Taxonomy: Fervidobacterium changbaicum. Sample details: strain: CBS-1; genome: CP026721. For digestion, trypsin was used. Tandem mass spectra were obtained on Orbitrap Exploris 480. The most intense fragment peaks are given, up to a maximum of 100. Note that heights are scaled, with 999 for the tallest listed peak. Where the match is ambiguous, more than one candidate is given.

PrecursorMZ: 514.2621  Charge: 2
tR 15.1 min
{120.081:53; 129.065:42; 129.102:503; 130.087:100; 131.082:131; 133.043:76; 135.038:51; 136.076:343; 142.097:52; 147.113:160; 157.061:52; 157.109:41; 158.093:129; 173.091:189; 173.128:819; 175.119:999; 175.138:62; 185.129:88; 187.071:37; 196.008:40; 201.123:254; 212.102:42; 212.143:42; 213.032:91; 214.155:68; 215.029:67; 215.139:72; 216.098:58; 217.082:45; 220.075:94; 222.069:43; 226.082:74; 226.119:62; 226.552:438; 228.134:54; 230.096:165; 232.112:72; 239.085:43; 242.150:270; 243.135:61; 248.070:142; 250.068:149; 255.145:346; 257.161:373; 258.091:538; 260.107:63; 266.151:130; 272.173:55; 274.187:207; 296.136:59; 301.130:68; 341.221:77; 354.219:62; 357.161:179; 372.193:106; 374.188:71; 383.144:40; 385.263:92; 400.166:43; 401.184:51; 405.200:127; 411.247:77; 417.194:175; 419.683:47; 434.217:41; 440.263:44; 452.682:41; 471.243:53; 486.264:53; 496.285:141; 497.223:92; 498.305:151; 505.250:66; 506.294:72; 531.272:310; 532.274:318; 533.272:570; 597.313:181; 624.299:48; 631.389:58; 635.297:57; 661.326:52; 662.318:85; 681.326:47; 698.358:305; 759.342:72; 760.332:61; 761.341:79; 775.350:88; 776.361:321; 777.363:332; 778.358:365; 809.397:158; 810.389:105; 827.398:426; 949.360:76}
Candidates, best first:
1. SLETGEHVR (0.99)
Modified residues: none
Chemical formula: C42H70N14O16
Calculated mass: 1026.5094 Da
Precursor mass error: +0.2 ppm
Explained intensity: 29%
Backbone bonds with an ion: 6 of 8
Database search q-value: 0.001
Protein: HD domain-containing protein (CBS1_07205, A0ABX5QSQ5)
Location: 296-304
Organism: Fervidobacterium changbaicum
Order not fixed by the main ion series: S1-L2, G5-E6
Peak annotations:
175.119 y1
274.187 y2
411.247 y3
597.313 y5
698.358 y6
827.398 y7
201.123 b2
157.109 y1-H2O
158.093 y1-NH3
257.161 y2-NH3
681.326 y6-NH3
809.397 y7-H2O
405.200 y7-H2O(2+)
173.128 a2